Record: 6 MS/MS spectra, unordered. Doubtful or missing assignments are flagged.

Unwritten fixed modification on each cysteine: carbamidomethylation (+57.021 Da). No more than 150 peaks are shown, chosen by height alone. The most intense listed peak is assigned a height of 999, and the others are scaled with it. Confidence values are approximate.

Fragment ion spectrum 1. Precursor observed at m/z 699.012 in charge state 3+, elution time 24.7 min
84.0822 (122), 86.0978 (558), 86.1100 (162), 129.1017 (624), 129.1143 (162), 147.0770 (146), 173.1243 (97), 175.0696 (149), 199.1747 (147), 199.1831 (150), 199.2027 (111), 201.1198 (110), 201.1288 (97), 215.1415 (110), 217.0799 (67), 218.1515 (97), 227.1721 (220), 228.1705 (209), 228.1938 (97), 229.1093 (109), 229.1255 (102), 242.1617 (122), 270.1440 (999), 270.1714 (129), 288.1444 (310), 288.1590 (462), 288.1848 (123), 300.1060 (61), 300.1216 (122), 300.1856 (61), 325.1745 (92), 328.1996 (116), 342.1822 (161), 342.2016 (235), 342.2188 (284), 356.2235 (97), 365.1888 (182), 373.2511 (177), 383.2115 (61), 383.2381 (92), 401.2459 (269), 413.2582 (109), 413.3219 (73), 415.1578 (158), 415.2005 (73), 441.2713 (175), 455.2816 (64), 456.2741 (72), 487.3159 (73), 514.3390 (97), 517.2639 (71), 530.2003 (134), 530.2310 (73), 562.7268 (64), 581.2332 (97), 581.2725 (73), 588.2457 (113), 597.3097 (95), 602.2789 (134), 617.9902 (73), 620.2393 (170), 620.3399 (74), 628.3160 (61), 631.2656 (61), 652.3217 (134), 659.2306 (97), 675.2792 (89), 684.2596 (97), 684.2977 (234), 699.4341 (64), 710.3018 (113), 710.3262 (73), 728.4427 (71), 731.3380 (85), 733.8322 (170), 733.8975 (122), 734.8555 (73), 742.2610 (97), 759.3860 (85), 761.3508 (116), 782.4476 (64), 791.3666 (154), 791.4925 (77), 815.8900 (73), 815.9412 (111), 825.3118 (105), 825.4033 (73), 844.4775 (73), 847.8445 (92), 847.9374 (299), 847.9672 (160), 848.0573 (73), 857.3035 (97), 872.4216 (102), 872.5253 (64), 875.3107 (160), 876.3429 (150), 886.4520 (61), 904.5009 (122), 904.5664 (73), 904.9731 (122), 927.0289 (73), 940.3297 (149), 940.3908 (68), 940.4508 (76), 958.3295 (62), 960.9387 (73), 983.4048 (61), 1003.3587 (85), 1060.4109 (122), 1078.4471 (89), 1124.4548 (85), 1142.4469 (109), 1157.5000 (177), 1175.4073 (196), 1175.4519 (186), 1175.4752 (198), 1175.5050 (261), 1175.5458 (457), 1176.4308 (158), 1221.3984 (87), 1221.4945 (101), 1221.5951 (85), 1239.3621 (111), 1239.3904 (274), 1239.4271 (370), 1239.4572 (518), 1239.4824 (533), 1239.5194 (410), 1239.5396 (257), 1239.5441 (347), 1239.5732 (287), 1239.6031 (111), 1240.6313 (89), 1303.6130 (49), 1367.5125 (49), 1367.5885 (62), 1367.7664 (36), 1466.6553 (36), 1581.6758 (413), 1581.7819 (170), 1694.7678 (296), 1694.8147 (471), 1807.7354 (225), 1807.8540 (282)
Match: SSLLDDLLTESEDM[Oxidation]AQRR
Certainty: weak
Observed mass: 2094.014 Da
Peaks accounted for: 86.0978 -> immonium L/I; 129.1143 -> immonium R; 147.0770 -> a2+; 175.0696 -> b2+; 270.1440 -> b3-H2O+; 288.1590 -> b3+; 373.2511 -> a4+; 383.2381 -> b4-H2O+; 401.2459 -> b4+; 441.2713 -> y3-H2O+; 960.9387 -> b17++; 1221.4945 -> y10-NH3+; 1303.6130 -> b12+; 1694.7678 -> y14+; 1807.8540 -> y15+

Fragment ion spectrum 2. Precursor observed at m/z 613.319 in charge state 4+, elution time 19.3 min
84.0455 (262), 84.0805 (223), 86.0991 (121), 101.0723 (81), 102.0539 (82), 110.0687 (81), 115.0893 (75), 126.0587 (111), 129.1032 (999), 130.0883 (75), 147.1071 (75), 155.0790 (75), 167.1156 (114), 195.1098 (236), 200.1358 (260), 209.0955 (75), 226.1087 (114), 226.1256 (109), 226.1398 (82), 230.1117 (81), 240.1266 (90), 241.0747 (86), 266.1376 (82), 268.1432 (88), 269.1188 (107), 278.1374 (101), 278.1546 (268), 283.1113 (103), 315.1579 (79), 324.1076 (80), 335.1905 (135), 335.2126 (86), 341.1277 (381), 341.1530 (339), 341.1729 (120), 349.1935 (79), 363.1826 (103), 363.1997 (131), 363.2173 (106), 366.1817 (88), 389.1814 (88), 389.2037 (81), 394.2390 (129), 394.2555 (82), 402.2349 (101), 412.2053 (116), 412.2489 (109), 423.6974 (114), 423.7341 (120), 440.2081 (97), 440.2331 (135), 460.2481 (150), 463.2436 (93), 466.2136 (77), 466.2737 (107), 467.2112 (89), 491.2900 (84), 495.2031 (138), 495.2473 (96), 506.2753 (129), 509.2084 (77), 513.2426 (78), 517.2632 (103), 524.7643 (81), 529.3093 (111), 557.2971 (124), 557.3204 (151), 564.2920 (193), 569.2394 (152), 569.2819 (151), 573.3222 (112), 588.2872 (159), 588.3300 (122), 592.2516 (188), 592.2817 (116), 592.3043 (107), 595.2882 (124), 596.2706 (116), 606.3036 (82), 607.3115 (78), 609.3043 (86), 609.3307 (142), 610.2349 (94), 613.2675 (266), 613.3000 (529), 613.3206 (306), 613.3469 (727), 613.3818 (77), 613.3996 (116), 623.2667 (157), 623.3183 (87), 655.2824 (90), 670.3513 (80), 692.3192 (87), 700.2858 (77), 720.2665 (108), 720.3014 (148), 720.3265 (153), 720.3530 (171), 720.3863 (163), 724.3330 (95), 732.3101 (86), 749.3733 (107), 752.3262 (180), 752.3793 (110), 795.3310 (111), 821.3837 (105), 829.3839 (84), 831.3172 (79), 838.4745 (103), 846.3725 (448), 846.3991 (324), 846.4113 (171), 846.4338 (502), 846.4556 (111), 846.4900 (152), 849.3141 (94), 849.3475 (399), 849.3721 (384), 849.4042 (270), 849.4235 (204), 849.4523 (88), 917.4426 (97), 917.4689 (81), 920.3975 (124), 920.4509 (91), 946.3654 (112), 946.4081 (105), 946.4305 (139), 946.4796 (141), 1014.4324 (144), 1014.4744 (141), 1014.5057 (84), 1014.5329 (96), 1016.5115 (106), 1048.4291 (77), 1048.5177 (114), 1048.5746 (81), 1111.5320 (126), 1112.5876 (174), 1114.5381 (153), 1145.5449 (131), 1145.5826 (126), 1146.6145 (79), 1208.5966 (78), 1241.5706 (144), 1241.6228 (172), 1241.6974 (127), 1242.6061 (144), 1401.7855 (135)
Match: AKPPPGGGEQEPPPPPAPQDVEMK
Certainty: very strong
Modifications: none
Chemical formula: C108H168N28O35S
Intensity explained: 27%
Observed mass: 2449.247 Da
Order taken from the database: A1-K2, G6-Q10, Q19-D20, V21-E22
Peaks accounted for: 84.0455 -> immonium E-H2O; 84.0805 -> immonium K-NH3; 101.0723 -> immonium Q; 102.0539 -> immonium E; 129.1032 -> y1-H2O+; 130.0883 -> y1-NH3+; 147.1071 -> y1+; 200.1358 -> b2+; 278.1546 -> y2+; 366.1817 -> y6-H2O++; 389.1814 -> y3-H2O+; 394.2390 -> b4+; 423.6974 -> y7++; 460.2481 -> b10++; 491.2900 -> b5+; 506.2753 -> y4+; 524.7643 -> b11++; 564.2920 -> b12-H2O++; 588.3300 -> b7-NH3+; 596.2706 -> y11-NH3++; 613.3000 -> prec++++; 670.3513 -> b14++; 732.3101 -> y6-NH3+; 749.3733 -> y6+; 821.3837 -> y15-H2O++; 829.3839 -> y7-NH3+; 846.3991 -> y7+; 917.4426 -> y8+; 1014.4744 -> y9+; 1048.5177 -> b11+; 1111.5320 -> y10+; 1145.5449 -> b12+; 1208.5966 -> y11+; 1242.6061 -> b13+

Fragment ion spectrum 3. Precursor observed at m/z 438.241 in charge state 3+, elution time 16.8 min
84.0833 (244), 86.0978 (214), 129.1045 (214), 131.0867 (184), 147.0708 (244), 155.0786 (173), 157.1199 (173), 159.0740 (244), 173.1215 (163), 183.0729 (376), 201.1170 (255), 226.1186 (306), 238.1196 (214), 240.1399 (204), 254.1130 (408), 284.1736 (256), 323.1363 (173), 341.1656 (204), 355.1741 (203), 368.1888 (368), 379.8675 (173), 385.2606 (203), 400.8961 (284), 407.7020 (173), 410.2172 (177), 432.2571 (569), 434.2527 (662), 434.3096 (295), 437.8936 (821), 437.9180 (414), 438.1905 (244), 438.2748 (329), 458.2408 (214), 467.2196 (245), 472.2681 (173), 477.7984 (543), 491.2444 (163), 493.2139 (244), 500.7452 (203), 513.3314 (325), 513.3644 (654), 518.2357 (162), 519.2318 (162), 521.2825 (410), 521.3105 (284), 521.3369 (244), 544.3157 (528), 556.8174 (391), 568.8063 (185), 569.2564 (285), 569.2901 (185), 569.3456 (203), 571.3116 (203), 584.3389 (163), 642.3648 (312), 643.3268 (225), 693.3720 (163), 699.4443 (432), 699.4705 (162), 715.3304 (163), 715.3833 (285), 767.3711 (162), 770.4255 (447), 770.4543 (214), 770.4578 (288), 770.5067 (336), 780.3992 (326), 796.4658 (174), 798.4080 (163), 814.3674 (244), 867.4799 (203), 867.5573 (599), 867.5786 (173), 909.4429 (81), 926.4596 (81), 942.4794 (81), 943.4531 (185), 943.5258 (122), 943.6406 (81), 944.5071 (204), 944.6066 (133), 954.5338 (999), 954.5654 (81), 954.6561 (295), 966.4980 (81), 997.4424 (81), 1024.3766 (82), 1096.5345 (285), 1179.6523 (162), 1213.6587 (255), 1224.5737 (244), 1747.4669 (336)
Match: EAASSPAGEPLRK
Certainty: very strong
Modifications: none
Chemical formula: C55H93N17O20
Intensity explained: 22%
Observed mass: 1311.701 Da
Order taken from the database: E1-A2, A7-E9, P10-K13
Peaks accounted for: 84.0833 -> immonium K-NH3; 86.0978 -> immonium L/I; 129.1045 -> y1-H2O+; 183.0729 -> b2-H2O+; 226.1186 -> internal PAG; 254.1130 -> b3-H2O+; 434.2527 -> y8++; 513.3644 -> y4+; 521.2825 -> y10++; 556.8174 -> y11++; 770.4543 -> y7+; 867.4799 -> y8+; 954.5338 -> y9+

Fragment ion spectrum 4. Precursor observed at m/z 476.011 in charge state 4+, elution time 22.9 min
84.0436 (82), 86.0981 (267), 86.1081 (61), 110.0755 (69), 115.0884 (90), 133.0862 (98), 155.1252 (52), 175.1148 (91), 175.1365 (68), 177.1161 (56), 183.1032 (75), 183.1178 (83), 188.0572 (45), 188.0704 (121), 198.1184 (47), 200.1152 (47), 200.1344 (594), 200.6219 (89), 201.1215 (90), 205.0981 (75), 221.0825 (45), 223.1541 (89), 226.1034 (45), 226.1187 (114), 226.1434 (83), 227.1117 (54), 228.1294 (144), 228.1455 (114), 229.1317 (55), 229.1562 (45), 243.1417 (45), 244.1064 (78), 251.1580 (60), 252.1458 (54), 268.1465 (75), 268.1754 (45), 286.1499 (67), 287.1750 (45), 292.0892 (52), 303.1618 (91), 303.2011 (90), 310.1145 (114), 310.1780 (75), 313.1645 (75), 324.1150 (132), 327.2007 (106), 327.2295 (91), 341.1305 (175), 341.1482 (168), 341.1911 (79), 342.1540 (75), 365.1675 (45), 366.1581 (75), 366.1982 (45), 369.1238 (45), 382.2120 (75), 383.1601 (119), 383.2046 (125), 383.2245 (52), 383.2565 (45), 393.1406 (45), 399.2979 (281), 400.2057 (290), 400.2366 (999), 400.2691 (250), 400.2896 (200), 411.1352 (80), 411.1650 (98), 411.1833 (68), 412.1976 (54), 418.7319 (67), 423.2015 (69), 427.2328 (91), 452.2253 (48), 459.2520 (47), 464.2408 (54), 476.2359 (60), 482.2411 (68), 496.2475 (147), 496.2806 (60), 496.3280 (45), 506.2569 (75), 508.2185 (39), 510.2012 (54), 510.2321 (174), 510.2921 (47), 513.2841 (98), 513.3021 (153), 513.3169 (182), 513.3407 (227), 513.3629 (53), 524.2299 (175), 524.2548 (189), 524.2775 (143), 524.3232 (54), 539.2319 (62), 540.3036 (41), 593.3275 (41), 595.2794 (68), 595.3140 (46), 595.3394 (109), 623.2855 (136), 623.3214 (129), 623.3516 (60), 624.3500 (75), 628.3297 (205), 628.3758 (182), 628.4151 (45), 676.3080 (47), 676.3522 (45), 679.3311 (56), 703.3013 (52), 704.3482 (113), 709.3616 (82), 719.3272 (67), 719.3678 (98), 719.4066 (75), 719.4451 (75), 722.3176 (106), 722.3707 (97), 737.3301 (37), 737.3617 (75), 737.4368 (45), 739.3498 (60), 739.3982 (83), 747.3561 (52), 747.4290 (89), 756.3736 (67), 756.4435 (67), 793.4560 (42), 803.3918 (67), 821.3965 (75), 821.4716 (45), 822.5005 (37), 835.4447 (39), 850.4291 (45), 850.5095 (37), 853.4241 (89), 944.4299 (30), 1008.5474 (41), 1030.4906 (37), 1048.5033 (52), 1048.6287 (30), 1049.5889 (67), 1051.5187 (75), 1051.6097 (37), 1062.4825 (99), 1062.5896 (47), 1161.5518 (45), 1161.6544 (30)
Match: NLVTGDHIPTPQDLPQR
Certainty: very strong
Modifications: none
Chemical formula: C82H133N25O27
Intensity explained: 31%
Observed mass: 1900.015 Da
Order taken from the database: N1-L2, T4-H7, P9-T10
Peaks accounted for: 84.0436 -> immonium Q-NH3; 86.0981 -> immonium L/I; 175.1148 -> y1+; 200.1344 -> a2+; 200.6219 -> y3++; 228.1294 -> b2+; 229.1317 -> b2+ iso1; 286.1499 -> y2-NH3+; 303.1618 -> y2+; 310.1145 -> internal GDH; 310.1780 -> b3-NH3+; 327.2007 -> b3+; 382.2120 -> y3-H2O+; 383.2046 -> y3-NH3+; 400.2366 -> y3+; 418.7319 -> y7-NH3++; 427.2328 -> y7++; 496.2806 -> y4-NH3+; 513.3169 -> y4+; 539.2319 -> internal PTPQD; 628.3297 -> y5+; 679.3311 -> internal PQDLPQ; 709.3616 -> a7+; 719.3272 -> b7-H2O+; 737.3617 -> b7+; 739.3498 -> y6-NH3+; 756.3736 -> y6+; 835.4447 -> y7-H2O+; 850.4291 -> b8+; 853.4241 -> y7+; 1030.4906 -> b10-H2O+; 1048.5033 -> b10+; 1051.5187 -> y9+

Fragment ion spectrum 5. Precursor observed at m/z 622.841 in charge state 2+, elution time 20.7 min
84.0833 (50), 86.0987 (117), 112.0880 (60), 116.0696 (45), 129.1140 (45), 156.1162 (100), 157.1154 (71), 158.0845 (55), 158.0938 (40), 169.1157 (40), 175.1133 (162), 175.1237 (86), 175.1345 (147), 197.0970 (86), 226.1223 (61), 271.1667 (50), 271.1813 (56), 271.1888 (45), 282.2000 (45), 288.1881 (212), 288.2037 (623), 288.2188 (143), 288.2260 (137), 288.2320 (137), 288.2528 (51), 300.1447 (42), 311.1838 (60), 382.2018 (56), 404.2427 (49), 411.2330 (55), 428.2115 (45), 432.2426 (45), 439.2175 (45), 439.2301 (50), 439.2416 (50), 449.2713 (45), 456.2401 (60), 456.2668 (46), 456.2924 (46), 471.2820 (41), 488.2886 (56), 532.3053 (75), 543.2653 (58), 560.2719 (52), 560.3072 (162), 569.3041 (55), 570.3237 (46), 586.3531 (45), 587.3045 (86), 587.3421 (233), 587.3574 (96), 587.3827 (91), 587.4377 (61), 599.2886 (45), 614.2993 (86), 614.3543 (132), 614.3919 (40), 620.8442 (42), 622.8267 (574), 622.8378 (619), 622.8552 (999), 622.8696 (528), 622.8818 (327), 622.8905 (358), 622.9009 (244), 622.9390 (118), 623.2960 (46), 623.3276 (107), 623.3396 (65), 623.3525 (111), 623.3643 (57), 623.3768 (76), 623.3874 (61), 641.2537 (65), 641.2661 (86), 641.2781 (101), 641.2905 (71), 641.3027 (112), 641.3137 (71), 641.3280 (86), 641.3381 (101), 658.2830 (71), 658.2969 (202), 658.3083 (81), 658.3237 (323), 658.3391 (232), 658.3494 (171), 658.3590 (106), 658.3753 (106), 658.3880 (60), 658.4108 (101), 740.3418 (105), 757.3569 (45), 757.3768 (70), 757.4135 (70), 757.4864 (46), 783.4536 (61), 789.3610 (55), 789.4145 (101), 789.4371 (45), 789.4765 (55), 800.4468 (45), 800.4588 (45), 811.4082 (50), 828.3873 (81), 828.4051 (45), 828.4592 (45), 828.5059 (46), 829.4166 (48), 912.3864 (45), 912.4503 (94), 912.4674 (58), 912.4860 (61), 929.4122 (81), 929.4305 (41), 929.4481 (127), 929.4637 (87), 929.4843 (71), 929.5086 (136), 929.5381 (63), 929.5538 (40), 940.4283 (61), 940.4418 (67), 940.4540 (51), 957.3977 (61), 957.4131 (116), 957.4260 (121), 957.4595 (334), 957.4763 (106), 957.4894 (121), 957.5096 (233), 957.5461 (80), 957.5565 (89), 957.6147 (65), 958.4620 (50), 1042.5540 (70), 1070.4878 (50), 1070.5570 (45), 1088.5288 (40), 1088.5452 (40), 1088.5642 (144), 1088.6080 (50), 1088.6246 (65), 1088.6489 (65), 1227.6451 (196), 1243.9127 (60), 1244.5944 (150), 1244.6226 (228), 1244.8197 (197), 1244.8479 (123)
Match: RGLESDVAELR
Certainty: strong
Modifications: none
Chemical formula: C51H89N17O19
Intensity explained: 21%
Observed mass: 1243.667 Da
Order taken from the database: G2-E4, S5-D6
Peaks accounted for: 86.0987 -> immonium L/I; 112.0880 -> immonium R-NH3; 129.1140 -> a1+; 158.0938 -> y1-NH3+; 175.1237 -> y1+; 197.0970 -> b2-NH3+; 271.1813 -> y2-NH3+; 288.2037 -> y2+; 439.2301 -> b4-NH3+; 456.2401 -> b4+; 488.2886 -> y4+; 570.3237 -> y5-NH3+; 587.3574 -> y5+; 614.2993 -> prec-NH3++; 622.8378 -> prec++; 641.2905 -> b6-NH3+; 658.3083 -> b6+; 740.3418 -> b7-NH3+; 757.3768 -> b7+; 789.4145 -> y7+; 811.4082 -> b8-NH3+; 828.4051 -> b8+; 829.4166 -> b8+ iso1; 929.4637 -> a9+; 940.4418 -> b9-NH3+; 957.4595 -> b9+; 1042.5540 -> a10+; 1070.5570 -> b10+; 1088.5642 -> y10+

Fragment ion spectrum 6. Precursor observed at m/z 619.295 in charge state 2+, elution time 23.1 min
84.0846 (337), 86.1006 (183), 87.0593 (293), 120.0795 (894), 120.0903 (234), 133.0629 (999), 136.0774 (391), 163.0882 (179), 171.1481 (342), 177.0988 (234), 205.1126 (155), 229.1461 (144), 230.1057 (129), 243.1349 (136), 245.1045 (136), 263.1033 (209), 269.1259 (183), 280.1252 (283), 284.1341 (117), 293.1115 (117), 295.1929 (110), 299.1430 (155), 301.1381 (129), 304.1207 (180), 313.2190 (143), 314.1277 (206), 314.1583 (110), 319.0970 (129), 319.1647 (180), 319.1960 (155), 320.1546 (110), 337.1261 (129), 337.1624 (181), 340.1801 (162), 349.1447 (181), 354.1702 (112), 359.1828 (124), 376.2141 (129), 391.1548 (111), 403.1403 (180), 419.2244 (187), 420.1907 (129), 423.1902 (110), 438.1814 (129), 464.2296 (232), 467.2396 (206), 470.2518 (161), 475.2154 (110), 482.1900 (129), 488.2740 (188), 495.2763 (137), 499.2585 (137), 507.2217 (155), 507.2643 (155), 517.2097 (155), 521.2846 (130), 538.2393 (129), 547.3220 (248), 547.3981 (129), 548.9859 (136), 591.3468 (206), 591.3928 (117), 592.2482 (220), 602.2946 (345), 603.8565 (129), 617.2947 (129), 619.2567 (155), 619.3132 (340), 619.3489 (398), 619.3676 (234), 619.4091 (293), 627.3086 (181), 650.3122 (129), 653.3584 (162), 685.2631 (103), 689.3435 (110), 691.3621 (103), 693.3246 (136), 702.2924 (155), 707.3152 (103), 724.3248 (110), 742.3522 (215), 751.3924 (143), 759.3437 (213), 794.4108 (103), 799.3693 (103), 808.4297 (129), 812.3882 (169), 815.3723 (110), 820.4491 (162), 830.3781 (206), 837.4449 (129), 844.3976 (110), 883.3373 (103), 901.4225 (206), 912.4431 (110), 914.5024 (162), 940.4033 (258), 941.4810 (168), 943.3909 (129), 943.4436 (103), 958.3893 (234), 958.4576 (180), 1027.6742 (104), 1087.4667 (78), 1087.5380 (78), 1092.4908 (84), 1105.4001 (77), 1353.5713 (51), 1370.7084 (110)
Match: no reliable match
Observed mass: 1236.575 Da

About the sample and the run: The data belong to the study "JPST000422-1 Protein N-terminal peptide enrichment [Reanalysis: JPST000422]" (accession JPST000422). Development of CHAMP, a method enriching protein N-terminal peptides by TrypN digestion followed by strong cation exchange chromatography without chemical derivatization. These runs are gradient SCX fractions of TrypN-digested HEK293T cell lysate peptides, each analysed by nanoLC-MS/MS to map where N-terminal and internal peptides elute. HEK293T lysate in PTS buffer, TrypN digestion, SDB StageTip desalting; SCX HPLC (BioIEX) KCl gradient at pH 2.6, 1-min fractions; C18 nanoLC-MS/MS on Orbitrap Fusion Lumos, HCD top10. Digested with trypsin. Instrument: Orbitrap Fusion Lumos.